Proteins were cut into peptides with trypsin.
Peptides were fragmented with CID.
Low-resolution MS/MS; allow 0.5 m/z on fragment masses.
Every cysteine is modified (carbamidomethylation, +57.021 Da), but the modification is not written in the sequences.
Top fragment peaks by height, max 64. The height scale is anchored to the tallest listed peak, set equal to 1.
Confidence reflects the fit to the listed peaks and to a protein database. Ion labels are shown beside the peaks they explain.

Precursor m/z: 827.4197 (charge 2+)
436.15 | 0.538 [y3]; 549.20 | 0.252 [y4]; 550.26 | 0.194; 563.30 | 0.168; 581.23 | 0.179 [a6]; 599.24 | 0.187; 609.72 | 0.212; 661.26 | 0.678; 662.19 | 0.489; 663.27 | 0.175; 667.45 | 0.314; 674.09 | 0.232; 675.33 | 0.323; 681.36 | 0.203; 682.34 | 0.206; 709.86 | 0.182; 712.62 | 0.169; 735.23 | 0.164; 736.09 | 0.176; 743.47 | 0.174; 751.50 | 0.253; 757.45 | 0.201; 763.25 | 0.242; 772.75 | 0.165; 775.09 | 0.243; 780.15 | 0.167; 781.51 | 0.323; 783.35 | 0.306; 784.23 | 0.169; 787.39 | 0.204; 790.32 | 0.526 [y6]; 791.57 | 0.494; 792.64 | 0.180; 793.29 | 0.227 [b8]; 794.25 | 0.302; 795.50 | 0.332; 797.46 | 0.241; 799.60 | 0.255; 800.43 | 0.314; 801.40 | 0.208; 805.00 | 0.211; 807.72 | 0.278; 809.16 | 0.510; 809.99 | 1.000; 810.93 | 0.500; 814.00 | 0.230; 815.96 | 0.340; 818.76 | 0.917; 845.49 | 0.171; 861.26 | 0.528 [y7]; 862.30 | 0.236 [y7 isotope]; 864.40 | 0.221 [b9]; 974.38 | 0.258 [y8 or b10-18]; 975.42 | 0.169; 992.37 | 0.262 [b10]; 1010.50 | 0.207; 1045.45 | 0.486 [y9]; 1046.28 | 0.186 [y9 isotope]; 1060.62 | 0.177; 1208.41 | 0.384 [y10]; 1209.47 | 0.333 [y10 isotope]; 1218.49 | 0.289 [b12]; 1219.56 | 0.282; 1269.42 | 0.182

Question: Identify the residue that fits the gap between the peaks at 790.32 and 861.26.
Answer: That is a gap of 70.94, so it matches alanine (A) (residue mass 71.04).

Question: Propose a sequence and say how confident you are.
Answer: M[+15.9949]LGGAYAIAQLLCEK - 0.99

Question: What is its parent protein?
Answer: Diaminopropionate ammonia-lyase (ygeX, P66901), residues 78 to 92.